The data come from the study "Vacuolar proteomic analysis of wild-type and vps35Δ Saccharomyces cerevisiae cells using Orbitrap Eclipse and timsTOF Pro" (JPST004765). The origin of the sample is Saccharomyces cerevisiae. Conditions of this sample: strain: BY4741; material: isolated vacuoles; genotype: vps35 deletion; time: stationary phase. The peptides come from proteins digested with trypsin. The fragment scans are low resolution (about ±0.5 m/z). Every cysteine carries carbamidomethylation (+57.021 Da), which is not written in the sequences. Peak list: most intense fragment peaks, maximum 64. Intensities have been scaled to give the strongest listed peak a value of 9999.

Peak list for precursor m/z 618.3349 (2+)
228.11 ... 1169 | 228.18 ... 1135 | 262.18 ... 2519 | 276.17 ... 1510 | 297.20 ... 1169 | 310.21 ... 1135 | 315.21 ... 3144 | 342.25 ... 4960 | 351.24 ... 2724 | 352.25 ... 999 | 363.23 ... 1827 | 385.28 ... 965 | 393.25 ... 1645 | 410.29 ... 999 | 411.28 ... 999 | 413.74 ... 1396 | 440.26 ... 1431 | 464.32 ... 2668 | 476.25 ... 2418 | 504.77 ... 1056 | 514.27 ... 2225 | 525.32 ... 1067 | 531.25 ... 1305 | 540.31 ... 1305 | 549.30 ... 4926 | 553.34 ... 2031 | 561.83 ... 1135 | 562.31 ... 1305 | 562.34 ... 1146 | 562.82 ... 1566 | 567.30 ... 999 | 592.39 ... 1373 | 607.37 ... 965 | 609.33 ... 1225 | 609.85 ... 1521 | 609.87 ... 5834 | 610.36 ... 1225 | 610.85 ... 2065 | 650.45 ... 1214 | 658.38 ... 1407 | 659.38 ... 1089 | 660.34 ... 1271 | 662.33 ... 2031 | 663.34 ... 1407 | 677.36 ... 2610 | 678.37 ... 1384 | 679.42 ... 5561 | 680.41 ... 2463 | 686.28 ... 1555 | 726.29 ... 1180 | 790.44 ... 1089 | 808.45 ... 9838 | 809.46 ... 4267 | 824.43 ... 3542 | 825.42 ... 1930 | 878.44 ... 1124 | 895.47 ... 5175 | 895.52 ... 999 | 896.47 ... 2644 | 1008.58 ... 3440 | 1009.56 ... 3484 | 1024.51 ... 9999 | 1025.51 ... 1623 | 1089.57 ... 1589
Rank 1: LNSLESQIFGK 99%
Precursor mass error: -0.4 ppm
Matched intensity: 33%
Backbone bonds with an ion: 9 of 10
Organism: Saccharomyces cerevisiae
What each peak is:
808.45	y7
679.42	y6
809.46	y7 isotope
1008.58	y9
315.21	b3
351.24	y3
464.32	y4
680.41	y6 isotope
1089.57	b10
592.39	y5
540.31	b5-NH3
609.33	precursor-H2O^2+
228.11	b2
297.20	b3-H2O
561.83	y10^2+
790.44	y7-H2O
504.77	y9^2+
410.29	b4-H2O
411.28	b4-NH3